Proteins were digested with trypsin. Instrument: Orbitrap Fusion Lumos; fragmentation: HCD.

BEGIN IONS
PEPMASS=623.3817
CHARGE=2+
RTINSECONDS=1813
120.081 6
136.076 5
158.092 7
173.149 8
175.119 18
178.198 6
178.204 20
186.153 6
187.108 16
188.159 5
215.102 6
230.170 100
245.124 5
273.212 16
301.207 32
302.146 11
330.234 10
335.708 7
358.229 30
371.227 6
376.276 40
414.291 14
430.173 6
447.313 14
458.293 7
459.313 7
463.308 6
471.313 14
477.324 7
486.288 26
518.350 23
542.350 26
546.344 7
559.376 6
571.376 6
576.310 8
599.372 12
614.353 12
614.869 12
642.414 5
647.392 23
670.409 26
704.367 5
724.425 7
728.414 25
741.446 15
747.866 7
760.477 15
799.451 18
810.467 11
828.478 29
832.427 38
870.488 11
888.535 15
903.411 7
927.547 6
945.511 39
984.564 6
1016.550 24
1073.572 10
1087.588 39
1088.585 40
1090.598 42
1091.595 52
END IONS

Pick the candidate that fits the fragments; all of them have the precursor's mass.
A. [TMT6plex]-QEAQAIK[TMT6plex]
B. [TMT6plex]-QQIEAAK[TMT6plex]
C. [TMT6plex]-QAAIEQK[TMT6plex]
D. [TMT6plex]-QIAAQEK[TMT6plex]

Result: B, [TMT6plex]-QQIEAAK[TMT6plex].

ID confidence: 0.99
Fragment ions:
- 230.170: cleaved tag
- 376.276: y1
- 358.229: b1
- 486.288: b2
- 728.414: b4
- 647.392: y4
- 518.350: y3
- 799.451: b5
- 760.477: y5
- 888.535: y6
- 447.313: y2
- 599.372: b3
- 614.869: p-NH3²⁺
- 870.488: b6
- 330.234: a1
- 458.293: a2
- 571.376: a3